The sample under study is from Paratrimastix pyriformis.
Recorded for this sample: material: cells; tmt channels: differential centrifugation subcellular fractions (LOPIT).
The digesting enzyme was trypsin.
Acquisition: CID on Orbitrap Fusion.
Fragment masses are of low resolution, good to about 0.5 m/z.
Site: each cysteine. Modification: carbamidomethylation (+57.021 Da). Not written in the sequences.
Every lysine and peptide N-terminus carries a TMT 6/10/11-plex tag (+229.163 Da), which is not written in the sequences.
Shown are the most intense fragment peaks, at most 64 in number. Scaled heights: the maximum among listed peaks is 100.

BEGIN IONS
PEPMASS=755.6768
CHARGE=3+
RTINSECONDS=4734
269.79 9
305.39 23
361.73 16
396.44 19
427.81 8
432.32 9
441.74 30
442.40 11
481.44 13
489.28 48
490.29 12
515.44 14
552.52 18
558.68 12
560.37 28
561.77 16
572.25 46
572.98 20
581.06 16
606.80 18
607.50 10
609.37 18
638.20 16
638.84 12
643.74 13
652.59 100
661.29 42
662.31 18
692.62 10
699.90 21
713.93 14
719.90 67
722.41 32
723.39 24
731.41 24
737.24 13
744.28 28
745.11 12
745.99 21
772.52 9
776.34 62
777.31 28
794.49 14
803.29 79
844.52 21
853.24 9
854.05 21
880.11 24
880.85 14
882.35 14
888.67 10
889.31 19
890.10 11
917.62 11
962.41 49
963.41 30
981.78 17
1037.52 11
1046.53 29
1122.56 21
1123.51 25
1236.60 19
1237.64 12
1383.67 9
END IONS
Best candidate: NHGAICFNCWDTAGQER [0.99]
Modifications: only the fixed ones | Molecular formula: C92[13C]4H142N29[15N]O30S2 | Theoretical neutral mass: 2264.0054 Da | Share of listed intensity explained: 60% | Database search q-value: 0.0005 | Protein match: GTP-binding nuclear protein (PAPYR_169, A0ABQ8UYU6) | Protein's organism: Paratrimastix pyriformis | Measured neutral mass: 2264.009 Da | Termini: one end was not made by the enzyme
Peak assignments: 269.79 (b3^2), 305.39 (b4^2), 361.73 (b5^2), 432.32 (y3), 441.74 (b6^2), 489.28 (y4), 490.29 (y4 iso1), 515.44 (b7^2), 560.37 (y5), 561.77 (y9^2), 572.25 (b8^2), 609.37 (b4), 652.59 (b9^2), 661.29 (y6), 662.31 (y6 iso1), 692.62 (y11^2), 722.41 (b5), 772.52 (y12^2), 776.34 (y7), 777.31 (y7 iso1), 803.29 (b11^2), 844.52 (b12-H2O^2), 853.24 (b12^2), 880.11 (b13-H2O^2), 882.35 (b6), 917.62 (b14^2), 962.41 (y8), 963.41 (y8 iso1), 1122.56 (y9), 1236.60 (y10), 1237.64 (y10 iso1), 1383.67 (y11)